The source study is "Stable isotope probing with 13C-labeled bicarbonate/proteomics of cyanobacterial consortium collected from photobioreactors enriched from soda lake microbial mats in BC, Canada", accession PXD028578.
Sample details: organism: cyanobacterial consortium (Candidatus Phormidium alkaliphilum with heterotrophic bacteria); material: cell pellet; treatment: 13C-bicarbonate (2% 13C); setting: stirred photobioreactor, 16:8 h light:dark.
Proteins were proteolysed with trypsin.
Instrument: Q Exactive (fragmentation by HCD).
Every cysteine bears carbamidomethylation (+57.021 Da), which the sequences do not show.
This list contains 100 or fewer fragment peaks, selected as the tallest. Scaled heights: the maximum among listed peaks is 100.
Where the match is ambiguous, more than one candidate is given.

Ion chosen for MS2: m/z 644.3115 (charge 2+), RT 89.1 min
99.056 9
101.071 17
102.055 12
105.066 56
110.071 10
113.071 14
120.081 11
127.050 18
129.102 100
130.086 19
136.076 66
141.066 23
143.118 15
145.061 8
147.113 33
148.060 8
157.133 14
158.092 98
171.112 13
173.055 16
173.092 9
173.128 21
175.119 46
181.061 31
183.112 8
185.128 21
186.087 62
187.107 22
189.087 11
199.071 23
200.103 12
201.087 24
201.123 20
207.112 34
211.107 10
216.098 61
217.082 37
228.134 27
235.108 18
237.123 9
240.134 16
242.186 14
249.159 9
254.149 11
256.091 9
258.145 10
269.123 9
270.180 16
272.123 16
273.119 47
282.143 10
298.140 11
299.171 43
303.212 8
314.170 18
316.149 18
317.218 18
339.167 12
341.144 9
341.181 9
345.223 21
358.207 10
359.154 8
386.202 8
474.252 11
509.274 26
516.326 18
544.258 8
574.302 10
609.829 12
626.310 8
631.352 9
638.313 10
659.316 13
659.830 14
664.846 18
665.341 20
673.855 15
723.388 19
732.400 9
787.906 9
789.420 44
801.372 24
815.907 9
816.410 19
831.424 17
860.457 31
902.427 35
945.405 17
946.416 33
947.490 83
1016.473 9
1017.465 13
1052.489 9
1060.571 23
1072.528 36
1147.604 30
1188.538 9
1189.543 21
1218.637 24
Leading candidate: SQGLTYESFQK
ID confidence: very high
Matched intensity: 26%; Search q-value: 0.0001; Precursor neutral mass: 1286.608 Da; Residues the ladder does not order: S1-Q2, S8-Q10
Peak identities: y1 at 147.113; y4 at 509.274; y5 at 638.313; y6 at 801.372; y7 at 902.427; y9 at 1072.528; b2 at 216.098; b3 at 273.119; b4 at 386.202; y1-H2O at 129.102; y1-NH3 at 130.086; y2-NH3 at 258.145; b2-NH3 at 199.071; b3-NH3 at 256.091; a4 at 358.207; immonium Q at 101.071; immonium E at 102.055; immonium F at 120.081; immonium Y at 136.076